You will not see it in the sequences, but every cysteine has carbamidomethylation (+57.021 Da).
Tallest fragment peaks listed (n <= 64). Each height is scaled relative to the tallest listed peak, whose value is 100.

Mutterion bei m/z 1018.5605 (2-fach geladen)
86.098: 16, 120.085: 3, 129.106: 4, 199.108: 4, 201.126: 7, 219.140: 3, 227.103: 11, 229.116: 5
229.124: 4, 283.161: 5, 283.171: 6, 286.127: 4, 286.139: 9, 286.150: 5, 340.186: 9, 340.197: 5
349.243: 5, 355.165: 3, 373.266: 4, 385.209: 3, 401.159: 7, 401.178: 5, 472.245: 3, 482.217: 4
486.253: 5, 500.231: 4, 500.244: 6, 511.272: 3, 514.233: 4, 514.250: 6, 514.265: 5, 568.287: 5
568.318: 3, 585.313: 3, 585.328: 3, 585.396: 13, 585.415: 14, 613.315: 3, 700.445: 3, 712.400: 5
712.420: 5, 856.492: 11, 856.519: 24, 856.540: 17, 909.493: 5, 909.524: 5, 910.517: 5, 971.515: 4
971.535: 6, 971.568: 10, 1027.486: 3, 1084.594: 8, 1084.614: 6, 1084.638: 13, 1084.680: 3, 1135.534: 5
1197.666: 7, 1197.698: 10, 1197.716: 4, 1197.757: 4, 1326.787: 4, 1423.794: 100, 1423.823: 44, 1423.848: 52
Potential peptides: {"VDLDGLPELLDGVDLVVVR": "99%"}
Molecular formula: C91H154N22O30
Calculated monoisotopic mass: 2035.1201 Da
Matched intensity: 31%
Bonds covered: 9 of 18
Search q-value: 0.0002
Explained peaks: 86.098 immonium L/I, 286.139 internal LDG, 340.186 internal LPE, 385.209 internal LDGV, 472.245 a5+, 482.217 b5-H2O+, 500.231 b5+, 585.328 a6+, 585.415 y5+, 613.315 b6+, 700.445 y6+, 712.420 y13++, 856.519 y8+, 971.568 y9+, 1084.638 y10+, 1197.716 y11+, 1326.787 y12+, 1423.823 y13+

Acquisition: The biological material was derived from Streptomyces globisporus. The sample: material: mycelium; setting: rhizosphere isolate of wild medicinal plants; medium: ISP-4 broth; time: 3 days growth; extract: intracellular proteins, tryptic digest. Cleavage enzyme: trypsin. Measured on TripleTOF 5600.